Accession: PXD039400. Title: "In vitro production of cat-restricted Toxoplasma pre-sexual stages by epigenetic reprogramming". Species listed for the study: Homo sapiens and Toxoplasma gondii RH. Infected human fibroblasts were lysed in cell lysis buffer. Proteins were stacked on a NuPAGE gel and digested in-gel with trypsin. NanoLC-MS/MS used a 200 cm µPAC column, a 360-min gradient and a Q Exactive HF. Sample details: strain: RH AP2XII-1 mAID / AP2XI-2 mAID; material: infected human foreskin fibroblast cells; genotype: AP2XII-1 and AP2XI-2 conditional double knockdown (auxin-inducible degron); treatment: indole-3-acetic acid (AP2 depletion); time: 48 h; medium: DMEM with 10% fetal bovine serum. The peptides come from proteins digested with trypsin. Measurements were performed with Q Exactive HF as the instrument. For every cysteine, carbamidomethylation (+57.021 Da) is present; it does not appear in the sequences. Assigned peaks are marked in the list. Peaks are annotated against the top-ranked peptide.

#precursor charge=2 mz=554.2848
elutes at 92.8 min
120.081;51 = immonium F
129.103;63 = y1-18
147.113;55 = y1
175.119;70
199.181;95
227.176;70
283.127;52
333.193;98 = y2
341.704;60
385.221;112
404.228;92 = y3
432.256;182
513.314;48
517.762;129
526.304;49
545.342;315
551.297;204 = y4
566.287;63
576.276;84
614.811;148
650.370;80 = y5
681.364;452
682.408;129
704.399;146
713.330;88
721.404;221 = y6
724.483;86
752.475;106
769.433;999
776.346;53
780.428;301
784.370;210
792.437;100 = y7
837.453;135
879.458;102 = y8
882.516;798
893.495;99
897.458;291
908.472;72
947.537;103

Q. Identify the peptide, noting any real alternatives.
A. NNSAAVFAWK (prob. 99%)

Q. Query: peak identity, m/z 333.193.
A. The ion observed at m/z 333.193 is y2. It represents the last 2 residues (WK), charge 1+.

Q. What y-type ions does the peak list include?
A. y1, y2, y3, y4, y5, y6, y7 and y8.

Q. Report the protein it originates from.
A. Adenosylhomocysteinase (TGVEG_225050, V4ZBD9, Toxoplasma gondii), residues 204 to 213 (shared; other genes: 1).

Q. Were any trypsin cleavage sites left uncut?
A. No missed sites.